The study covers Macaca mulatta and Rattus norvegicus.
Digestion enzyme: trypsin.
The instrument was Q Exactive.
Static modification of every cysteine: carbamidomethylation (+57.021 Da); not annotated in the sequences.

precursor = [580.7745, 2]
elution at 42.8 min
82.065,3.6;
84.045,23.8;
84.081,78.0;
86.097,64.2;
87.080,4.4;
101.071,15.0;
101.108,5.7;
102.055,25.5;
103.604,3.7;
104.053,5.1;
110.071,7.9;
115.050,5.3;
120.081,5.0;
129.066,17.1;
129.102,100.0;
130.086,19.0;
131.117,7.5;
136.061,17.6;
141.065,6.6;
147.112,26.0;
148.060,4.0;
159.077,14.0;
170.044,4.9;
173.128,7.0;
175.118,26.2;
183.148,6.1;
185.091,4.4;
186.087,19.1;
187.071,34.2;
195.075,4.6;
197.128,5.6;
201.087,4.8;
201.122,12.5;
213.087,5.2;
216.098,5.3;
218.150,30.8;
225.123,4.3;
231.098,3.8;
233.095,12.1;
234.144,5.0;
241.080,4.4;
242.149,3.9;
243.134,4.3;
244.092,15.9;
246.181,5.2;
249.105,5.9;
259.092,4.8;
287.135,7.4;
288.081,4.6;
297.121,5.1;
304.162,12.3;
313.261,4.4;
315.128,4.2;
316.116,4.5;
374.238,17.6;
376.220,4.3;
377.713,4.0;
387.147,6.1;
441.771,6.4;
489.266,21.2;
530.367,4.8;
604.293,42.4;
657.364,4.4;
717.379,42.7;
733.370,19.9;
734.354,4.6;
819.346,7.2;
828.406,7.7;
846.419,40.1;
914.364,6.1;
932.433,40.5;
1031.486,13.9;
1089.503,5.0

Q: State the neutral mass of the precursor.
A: (m/z − 1.00728) × 2 = 1159.534 Da.

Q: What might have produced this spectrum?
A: AGGEELDDGVAK, 99%

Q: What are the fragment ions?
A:
129.102,y(1)-H2O+
84.081,K-NH3 immonium
86.097,L/I immonium
717.379,y(7)+
604.293,y(6)+
846.419,y(8)+
218.150,y(2)+
147.112,y(1)+
102.055,E immonium
84.045,E-H2O immonium
489.266,y(5)+
186.087,b(3)+
130.086,y(1)-NH3+
374.238,y(4)+
129.066,b(2)+
244.092,int(GGE)
101.071,a(2)+
201.122,y(2)-NH3+
828.406,y(8)-H2O+
287.135,a(4)+
387.147,int(DDGV)
101.108,K immonium
297.121,b(4)-H2O+
1089.503,y(11)+
288.081,int(DDG)
316.116,int(GEE)
315.128,b(4)+

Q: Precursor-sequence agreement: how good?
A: The error is -1.1 ppm, given a calculated m/z of 580.7751.

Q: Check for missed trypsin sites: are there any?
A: Count: 0.

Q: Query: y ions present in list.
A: y1, y2, y4, y5, y6, y7, y8 and y11.